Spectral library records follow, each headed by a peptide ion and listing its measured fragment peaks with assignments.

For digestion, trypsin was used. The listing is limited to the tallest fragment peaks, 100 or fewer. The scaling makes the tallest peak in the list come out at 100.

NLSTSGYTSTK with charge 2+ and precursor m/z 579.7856
102.052 2
120.081 2
129.098 19
138.091 2
143.096 4
147.107 7
155.110 15
157.122 3
161.092 2 int. ST-CO
171.076 6 int. ST-H2O
173.129 2
175.118 4
183.114 19
187.108 2
189.088 2 int. ST
200.139 100 a2
211.107 6 b2-NH3
219.135 5
221.129 9
226.118 2
228.134 28 b2
240.113 2
244.153 3
253.125 5
256.139 3
258.126 2
271.137 5
281.186 6
297.149 7
315.155 4
335.193 10 y3
436.241 13 y4
561.232 3
599.304 6 y5
656.324 17 y6
736.344 3
743.355 27 y7
817.361 4
823.368 5
826.394 3 y8-H2O
844.404 32 y8
878.384 6
895.417 7
910.405 11
913.431 9 y9-H2O
931.436 98 y9
1018.480 2
1054.504 11
1054.508 2
1139.570 5
1157.549 8
1282.670 6
1364.708 11
1447.730 6
Match confidence: firm, 99%

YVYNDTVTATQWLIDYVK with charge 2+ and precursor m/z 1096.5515
110.071 11
120.081 19
129.099 31
136.075 100 imm(Y)
147.113 14 y1
169.128 42
171.093 9
174.159 17
197.129 18
202.082 50
212.104 9
216.097 17
226.083 8
228.053 10
230.103 19
235.143 73 a2
244.094 11
246.183 8 y2
263.135 55 b2
266.142 17
278.116 23
284.149 25
301.150 14 int. ATQ
311.171 16
320.124 9
339.185 8
348.085 13
357.177 11
365.146 14
381.182 12
389.180 12
393.142 28 int. YND
398.204 17 a3
409.244 14 y3
426.204 10 b3
431.158 8
449.172 17
466.192 12
476.202 21
494.188 10 int. YNDT
504.246 18
524.273 37 y4
533.270 11
544.253 9
549.242 10
561.270 22
563.268 10
575.247 12
588.272 12
593.262 10
599.288 13
605.287 9
608.298 12
615.279 8
627.298 13
633.283 21
637.355 32 y5
645.290 24
655.283 11 b5
662.322 24
699.339 10
738.315 12 b6-H2O
747.363 12
750.448 21 y6
765.376 13
773.348 10
791.375 16
801.358 10
819.366 19
858.418 17
874.435 12
878.428 11
885.440 19
902.425 20
919.452 12
929.458 16
936.523 26 y7
956.498 29
958.475 12
983.458 10
1013.476 17
1019.498 9
1024.501 9
1030.472 31
1064.563 12 y8
1103.574 30
1126.554 17
1143.566 41
1165.624 40 y9
1197.585 25
1214.597 56
1236.659 38 y10
1313.665 49
1337.711 90 y11
1396.697 15
1403.722 47
1436.794 27 y12
1511.752 17
1528.760 39
1537.843 19 y13
Match confidence: firm, 99%

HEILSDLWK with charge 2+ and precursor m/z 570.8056
103.123 5
110.071 67 imm(H)
116.070 3
120.081 12
129.102 100 y1-H2O
138.066 3
141.102 2
143.100 4
147.111 30 y1
156.144 27
159.093 49 imm(W)
173.130 51 int. LS-CO
174.163 21
183.149 2
185.109 5
187.102 6
199.156 4
201.123 17 int. LS
201.135 6
215.139 3
221.103 3
227.117 7
239.114 16 a2
249.102 11 b2-H2O
267.109 35 b2
270.143 8
288.172 6
298.153 3
300.172 2 int. LW
309.157 2
316.157 5 y5-NH3^2+
324.155 4
333.193 21 y2
362.182 8 b3-H2O
369.214 7
380.193 13 b3
406.179 5
424.207 6
429.235 6 int. ILSD
446.276 8 y3
461.225 5
473.224 7
479.241 7
489.219 5
493.275 6 b4
497.255 5
499.306 34
513.245 5
525.262 11
544.286 8
553.295 8
558.275 5
623.329 5
641.340 65
648.338 7 y5
677.326 6 b6-H2O
695.336 44 b6
754.422 12
761.423 12 y6
780.425 10 a7
790.410 5 b7-H2O
808.419 23 b7
864.456 4
874.504 27 y7
940.522 22
985.534 4 y8-H2O
1003.543 19 y8
1103.583 6
1121.591 4
1139.592 69
Match confidence: firm, 99%

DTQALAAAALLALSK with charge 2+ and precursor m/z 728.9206
101.071 45 imm(Q)
110.071 6
118.054 3
120.081 34
126.042 12
129.097 31
130.082 8
136.076 23
143.077 19
147.112 21 y1
155.081 4
157.133 7
169.135 4
171.064 43
174.160 5
186.124 10
189.087 10 a2
195.076 6
199.079 37
202.083 15
206.116 4
212.103 7 int. TQ-H2O
214.118 12 int. AAA
217.082 14 b2
219.151 5
230.114 12 int. TQ
234.145 15 y2
240.098 7
243.135 4
270.135 8
283.139 11 int. TQA-H2O
285.134 17
294.181 13
298.214 8 int. ALL
301.152 7 int. TQA
309.121 4
327.140 43
334.141 6
337.112 7
345.143 37 b3
347.235 12 y3
369.249 8 int. AALL
379.201 5
388.184 6 a4
398.218 25
401.208 5
416.178 85 b4
418.276 25
440.287 17
457.249 6
469.258 18
487.220 4
501.265 6 a5
511.314 42
529.259 14 b5
531.349 17 y5
553.366 5
555.282 6
572.292 6
582.344 33
588.294 8
591.295 11
600.299 21 b6
616.273 6
624.403 14
629.290 12
644.433 16 y6
657.356 12
665.301 12
695.448 15
715.476 22 y7
786.512 34 y8
857.543 60 y9
928.585 100 y10
1041.668 53 y11
1112.705 30 y12
1221.657 18
1237.571 11
Match confidence: firm, 99%